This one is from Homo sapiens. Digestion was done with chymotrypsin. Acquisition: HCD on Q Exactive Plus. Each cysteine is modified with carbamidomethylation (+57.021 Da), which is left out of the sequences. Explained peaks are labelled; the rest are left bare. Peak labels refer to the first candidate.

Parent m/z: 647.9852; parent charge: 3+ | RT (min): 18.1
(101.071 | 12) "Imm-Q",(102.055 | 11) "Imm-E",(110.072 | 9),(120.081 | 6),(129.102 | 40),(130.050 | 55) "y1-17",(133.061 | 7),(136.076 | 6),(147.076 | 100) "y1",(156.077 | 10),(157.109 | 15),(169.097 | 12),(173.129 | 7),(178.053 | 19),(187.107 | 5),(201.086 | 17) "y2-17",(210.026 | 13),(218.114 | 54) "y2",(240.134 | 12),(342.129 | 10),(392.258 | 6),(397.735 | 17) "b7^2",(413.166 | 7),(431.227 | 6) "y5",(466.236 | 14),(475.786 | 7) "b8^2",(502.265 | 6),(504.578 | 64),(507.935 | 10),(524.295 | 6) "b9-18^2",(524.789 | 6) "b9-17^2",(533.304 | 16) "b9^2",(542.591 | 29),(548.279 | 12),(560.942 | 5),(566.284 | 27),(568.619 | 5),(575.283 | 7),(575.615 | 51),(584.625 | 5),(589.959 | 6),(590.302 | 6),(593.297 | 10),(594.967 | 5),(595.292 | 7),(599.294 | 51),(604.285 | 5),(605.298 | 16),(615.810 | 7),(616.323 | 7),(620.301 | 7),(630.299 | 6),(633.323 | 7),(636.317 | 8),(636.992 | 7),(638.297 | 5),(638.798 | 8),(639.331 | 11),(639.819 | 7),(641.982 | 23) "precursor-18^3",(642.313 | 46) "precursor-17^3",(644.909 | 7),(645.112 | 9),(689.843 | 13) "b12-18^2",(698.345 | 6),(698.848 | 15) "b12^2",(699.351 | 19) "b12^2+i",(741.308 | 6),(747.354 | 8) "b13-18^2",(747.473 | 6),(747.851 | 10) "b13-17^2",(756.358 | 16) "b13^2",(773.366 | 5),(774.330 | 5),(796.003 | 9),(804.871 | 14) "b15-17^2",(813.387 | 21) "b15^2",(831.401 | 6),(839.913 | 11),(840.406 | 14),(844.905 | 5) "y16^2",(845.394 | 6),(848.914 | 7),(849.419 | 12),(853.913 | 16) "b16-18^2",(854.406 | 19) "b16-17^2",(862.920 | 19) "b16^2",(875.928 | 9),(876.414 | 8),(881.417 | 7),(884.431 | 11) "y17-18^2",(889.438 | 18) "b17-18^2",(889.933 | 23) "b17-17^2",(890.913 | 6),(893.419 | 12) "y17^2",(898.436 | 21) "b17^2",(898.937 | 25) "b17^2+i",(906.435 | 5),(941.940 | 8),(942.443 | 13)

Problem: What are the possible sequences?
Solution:
#1 RPVIRGDRDESDDGGVAQ [confident]

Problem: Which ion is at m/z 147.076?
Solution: At m/z 147.076: y1, corresponding to the last residue (Q), charge 1+.

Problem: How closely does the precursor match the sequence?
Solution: Compared with the calculated m/z (647.9840), the error amounts to +1.9 ppm.

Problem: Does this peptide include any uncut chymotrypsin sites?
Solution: No missed cleavages.

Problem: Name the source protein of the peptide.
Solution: Centrosomal protein of 170 kDa protein B (CEP170B, Q9Y4F5), residues 609 to 626.